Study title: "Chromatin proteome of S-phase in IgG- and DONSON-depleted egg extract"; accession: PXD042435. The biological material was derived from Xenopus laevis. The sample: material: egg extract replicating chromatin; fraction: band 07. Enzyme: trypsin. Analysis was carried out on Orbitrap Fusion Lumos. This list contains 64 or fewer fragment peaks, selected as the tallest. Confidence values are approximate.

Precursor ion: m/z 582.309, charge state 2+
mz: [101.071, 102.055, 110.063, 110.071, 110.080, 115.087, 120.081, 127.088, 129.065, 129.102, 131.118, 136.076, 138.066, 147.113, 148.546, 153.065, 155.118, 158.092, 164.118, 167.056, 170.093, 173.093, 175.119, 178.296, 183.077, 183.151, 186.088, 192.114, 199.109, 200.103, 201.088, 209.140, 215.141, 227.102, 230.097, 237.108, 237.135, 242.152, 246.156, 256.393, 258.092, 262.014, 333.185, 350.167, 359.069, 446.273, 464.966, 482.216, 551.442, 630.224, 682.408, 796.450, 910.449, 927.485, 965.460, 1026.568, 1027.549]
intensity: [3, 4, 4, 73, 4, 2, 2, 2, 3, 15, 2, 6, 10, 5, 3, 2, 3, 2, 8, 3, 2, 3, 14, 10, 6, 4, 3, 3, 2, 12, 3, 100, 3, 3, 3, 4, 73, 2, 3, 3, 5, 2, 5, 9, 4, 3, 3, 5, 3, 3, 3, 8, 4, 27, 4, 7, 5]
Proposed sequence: HVMNVHLSAR
Assignment confidence: confident, 99%
Lower-ranked matches: -
Formula: C49H82N18O13S | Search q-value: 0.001 | Neutral mass: 1162.603 Da
Fragment ions: [(209.14, "a2"), (237.14, "b2"), (110.07, "imm. H"), (927.49, "y8"), (175.12, "y1"), (350.17, "b3-H2O"), (796.45, "y7"), (1026.57, "y9"), (333.19, "y3"), (482.22, "b4"), (910.45, "y8-NH3"), (682.41, "y6"), (246.16, "y2"), (446.27, "y4"), (158.09, "y1-NH3")]